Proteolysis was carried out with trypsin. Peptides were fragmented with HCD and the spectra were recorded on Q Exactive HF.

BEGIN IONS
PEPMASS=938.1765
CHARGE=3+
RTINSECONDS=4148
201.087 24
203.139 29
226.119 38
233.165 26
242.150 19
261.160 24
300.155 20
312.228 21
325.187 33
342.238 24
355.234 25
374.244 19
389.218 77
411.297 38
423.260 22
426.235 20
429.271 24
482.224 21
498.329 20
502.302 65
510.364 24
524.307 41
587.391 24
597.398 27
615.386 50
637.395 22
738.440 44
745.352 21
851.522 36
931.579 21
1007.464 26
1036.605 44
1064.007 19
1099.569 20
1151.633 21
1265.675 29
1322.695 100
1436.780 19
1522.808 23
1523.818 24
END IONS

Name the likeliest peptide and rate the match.
FLQLLPQVTSYSIGNDGQLTLTYLK, almost certain, 99%

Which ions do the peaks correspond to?
423.260  y3 +YLK
524.307  y4 +T
637.395  y5 +L
738.440  y6 +T
851.522  y7 +L
1036.605  y9 +GQ
1151.633  y10 +D
1265.675  y11 +N
1322.695  y12 +G
1522.808  y14 +SI
1099.569  y20++
261.160  b2 +FL
389.218  b3 +Q
502.302  b4 +L
615.386  b5 +L
233.165  a2
587.391  a5
226.119  int PQ
242.150  int LQ
325.187  int PQV
355.234  int LQL
426.235  int PQVT
429.271  int LTLT
1523.818  y14 iso1

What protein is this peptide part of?
Slr0841 protein (slr0841, Q55426), residues 127 to 151.

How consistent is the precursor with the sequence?
Using the theoretical m/z of 938.1759, one obtains an error of +0.6 ppm.

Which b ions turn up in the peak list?
b2, b3, b4 and b5.

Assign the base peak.
Ion y12 is the peak at m/z 1322.695: the last 12 residues (GNDGQLTLTYLK), charge 1+.